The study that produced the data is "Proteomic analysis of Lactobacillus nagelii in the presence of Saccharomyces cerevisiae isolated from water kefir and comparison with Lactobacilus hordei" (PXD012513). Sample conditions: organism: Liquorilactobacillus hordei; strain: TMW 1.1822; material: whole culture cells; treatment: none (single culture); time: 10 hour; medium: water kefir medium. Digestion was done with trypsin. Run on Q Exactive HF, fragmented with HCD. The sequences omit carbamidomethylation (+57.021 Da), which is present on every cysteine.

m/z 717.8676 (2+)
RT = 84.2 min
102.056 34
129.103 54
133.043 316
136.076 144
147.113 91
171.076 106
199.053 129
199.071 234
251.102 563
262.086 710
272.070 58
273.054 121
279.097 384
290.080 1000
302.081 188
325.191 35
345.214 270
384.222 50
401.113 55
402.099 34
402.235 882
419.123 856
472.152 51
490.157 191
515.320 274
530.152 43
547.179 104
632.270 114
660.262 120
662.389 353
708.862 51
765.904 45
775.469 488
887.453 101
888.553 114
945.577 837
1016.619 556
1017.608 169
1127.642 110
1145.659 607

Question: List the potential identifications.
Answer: CEEAGIIFIGPTK
Estimated probability: 99%
Not ruled out: none found

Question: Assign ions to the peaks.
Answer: 102.056 imm(E), 129.103 y1-H2O, 133.043 a1, 147.113 y1, 262.086 a2, 272.070 b2-H2O, 290.080 b2, 345.214 y3, 384.222 y4-H2O, 401.113 b3-H2O, 402.235 y4, 419.123 b3, 472.152 b4-H2O, 490.157 b4, 515.320 y5, 547.179 b5, 632.270 a6, 660.262 b6, 662.389 y6, 708.862 prec-H2O 2+, 775.469 y7, 888.553 y8, 945.577 y9, 1016.619 y10, 1127.642 y11-H2O, 1145.659 y11